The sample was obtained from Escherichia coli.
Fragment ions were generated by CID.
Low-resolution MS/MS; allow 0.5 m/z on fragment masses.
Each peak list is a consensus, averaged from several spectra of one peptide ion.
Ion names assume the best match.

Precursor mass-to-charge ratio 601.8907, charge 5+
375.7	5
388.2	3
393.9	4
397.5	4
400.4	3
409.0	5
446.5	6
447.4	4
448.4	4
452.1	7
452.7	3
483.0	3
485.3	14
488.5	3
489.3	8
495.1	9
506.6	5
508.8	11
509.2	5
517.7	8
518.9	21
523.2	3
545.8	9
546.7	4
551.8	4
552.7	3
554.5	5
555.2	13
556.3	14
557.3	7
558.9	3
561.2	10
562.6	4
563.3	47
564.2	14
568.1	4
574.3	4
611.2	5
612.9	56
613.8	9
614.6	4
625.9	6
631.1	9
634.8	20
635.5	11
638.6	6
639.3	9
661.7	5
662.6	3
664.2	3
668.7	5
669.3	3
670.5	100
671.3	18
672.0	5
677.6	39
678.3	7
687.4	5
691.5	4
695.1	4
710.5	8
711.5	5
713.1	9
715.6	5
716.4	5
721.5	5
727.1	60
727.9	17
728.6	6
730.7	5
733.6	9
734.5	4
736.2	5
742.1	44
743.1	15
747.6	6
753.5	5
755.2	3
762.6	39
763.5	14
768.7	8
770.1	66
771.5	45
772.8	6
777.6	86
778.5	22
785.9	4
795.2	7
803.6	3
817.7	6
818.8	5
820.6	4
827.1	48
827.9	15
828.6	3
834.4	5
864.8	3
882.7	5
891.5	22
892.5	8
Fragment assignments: y11++ = 634.8; y12++ = 670.5; y13++ = 727.1; y14++ = 762.6; y15++ = 827.1; y16++ = 891.5; b9++ = 563.3; b10++ = 612.9; b11++ = 677.6; b12++ = 742.1; b13++ = 777.6; b13+++ = 518.9
Hits:
  HRLDVQFDNVEEAIAM[Oxidation]SAM[Oxidation]YAANHLK: 99%
PTMs: oxidation on M16 and oxidation on M19
Molecular formula: C129H201N37O42S2
Calculated monoisotopic mass: 3004.4171 Da
Backbone bonds with an ion: 7 of 25
Taxon: Escherichia coli
Residues the ladder does not order: H1-N9, M16-K26